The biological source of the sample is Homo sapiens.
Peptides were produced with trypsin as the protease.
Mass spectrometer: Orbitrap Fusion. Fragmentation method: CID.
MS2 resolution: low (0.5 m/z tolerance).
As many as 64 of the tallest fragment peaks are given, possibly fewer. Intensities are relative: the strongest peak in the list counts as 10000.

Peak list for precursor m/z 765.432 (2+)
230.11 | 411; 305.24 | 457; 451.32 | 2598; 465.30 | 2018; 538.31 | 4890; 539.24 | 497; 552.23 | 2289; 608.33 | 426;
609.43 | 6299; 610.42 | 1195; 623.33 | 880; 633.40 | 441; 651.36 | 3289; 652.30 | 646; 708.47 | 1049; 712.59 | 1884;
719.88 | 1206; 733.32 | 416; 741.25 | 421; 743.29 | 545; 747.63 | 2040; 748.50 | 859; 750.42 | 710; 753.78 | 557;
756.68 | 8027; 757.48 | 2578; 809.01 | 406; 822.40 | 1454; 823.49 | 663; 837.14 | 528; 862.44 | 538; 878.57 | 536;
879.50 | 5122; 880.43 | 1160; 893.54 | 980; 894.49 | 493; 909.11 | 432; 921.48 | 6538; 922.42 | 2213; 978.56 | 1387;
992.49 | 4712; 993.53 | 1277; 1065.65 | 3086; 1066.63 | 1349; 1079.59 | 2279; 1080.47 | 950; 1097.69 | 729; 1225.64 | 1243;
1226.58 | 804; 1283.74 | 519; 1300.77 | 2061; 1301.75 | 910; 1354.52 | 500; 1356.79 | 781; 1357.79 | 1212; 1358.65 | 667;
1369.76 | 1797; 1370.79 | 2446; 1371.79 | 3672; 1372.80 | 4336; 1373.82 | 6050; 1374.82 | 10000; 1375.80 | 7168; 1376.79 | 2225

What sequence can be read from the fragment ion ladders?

The precursor at m/z 765.432 with charge 2+ has a neutral mass of 1528.849 Da.

Beginning at water plus a proton (19.018), read the y ions from the C-terminus:
y1 451.32: +432.30 = K(+304.21)
y2 538.31: +86.99 = S
y3 609.43: +71.12 = A
y4 708.47: +99.04 = V
y6 879.50: +171.03 = a mass that would fit G + N
y7 978.56: +99.06 = V
y8 1065.65: +87.09 = S
Delta mass, final y ion to intact peptide (MH+): 464.21 = C(+57.02) with the terminal +304.21

We read the b series from the N-terminus, starting from a proton (1.007):
b1 465.30: +464.29 = C(+57.02) with the terminal +304.21
b2 552.23: +86.93 = S
b3 651.36: +99.13 = V
b5 822.40: +171.04 = a mass that would fit G + N
b6 921.48: +99.08 = V
b7 992.49: +71.01 = A
b8 1079.59: +87.10 = S
Last b ion to whole peptide (MH+, less water): 432.26 = K(+304.21)

These singly charged ions give only part of the sequence: [+304.2071]-C[+57.0215]SV<171.04>VASK[+304.2071].

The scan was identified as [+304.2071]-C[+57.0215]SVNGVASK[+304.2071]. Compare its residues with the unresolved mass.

- NG: calculated 171.064, observed 171.04
Its calculated mass is 1528.853 Da, and the precursor gives 1528.849.

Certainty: 99%
Fragment ions: 451.32: y1, 465.30: b1, 538.31: y2, 539.24: y2 M+1, 552.23: b2, 609.43: y3, 610.42: y3 M+1, 623.33: a3, 633.40: b3-H2O, 651.36: b3, 652.30: b3 M+1, 708.47: y4, 756.68: parent-H2O²⁺, 822.40: b5, 823.49: b5 M+1, 862.44: y6-NH3, 879.50: y6, 880.43: y6 M+1, 921.48: b6, 922.42: b6 M+1, 978.56: y7, 992.49: b7, 993.53: b7 M+1, 1065.65: y8, 1066.63: y8 M+1, 1079.59: b8, 1080.47: b8 M+1